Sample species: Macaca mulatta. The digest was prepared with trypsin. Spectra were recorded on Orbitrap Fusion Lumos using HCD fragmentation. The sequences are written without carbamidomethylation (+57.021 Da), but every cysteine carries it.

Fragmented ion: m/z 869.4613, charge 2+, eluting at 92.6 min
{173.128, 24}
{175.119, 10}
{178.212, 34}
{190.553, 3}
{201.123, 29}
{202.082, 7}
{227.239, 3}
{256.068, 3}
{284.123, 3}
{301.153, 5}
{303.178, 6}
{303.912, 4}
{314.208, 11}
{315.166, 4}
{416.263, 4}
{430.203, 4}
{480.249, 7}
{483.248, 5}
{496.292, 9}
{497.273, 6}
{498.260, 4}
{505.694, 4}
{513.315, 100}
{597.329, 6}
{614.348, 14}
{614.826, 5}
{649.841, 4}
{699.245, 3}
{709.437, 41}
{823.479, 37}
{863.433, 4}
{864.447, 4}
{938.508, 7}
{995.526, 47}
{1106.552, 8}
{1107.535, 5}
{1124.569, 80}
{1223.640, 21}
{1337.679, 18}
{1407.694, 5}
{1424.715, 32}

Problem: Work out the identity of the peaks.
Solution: 175.12 -> y1 +R; 303.18 -> y2 +Q; 416.26 -> y3 +I; 513.32 -> y4 +P; 709.44 -> y6 +PV; 823.48 -> y7 +N; 938.51 -> y8 +D; 995.53 -> y9 +G; 1124.57 -> y10 +E; 1223.64 -> y11 +V; 1337.68 -> y12 +N; 1424.72 -> y13 +S; 201.12 -> b2 +SL; 314.21 -> b3 +L; 614.35 -> b6 +SNV; 496.29 -> y4-NH3; 1106.55 -> y10-H2O; 1107.54 -> y10-NH3; 1407.69 -> y13-NH3; 497.27 -> b5-H2O; 597.33 -> b6-NH3; 173.13 -> a2; 202.08 -> int. SN; 301.15 -> int. SNV; 315.17 -> int. LSN

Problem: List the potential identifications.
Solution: SLLSNVEGDNPVPIQR
How sure: confident, 99%